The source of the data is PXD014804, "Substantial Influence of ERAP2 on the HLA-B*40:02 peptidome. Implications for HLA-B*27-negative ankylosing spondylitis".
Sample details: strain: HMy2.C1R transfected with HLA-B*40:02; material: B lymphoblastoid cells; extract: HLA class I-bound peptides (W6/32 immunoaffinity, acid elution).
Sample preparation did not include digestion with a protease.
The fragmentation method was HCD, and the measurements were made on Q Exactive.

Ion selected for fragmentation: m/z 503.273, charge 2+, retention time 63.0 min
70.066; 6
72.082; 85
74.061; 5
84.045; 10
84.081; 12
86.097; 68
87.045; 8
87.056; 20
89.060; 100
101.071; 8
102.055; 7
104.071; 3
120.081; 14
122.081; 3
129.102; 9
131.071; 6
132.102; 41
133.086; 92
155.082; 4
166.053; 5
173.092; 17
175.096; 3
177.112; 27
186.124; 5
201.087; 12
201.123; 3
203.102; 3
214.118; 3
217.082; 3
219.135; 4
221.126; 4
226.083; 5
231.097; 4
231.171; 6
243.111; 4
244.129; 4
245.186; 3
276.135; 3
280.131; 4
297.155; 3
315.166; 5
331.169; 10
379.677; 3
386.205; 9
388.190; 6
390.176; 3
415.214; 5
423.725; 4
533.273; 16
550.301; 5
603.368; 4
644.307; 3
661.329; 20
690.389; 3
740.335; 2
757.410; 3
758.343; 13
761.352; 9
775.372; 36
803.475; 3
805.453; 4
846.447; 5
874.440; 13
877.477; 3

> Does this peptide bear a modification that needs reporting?
The answer is no.

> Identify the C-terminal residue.
Leucine or isoleucine, symbol L/I.

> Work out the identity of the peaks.
  72.082 imm V
  84.045 imm Q-NH3
  84.081 imm K-NH3
  86.097 imm L/I
  87.056 imm N
  101.071 imm Q
  120.081 imm F
  132.102 y(1)
  186.124 internal NV-CO
  214.118 internal NV
  231.171 y(2)
  243.111 internal QN
  244.129 b(2)
  276.135 internal FQ
  297.155 b(3)-H2O
  315.166 b(3)
  331.169 b(6)++
  379.677 b(7)-NH3++
  386.205 b(4)
  388.190 b(7)++
  390.176 internal FQN
  533.273 b(5)
  644.307 b(6)-NH3
  661.329 b(6)
  758.343 b(7)-NH3
  775.372 b(7)
  846.447 a(8)
  874.440 b(8)

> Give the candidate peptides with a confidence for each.
KDAAFQNVL 0.99

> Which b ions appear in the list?
b2, b3, b4, b5, b6, b7 and b8.

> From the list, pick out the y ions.
y1 and y2.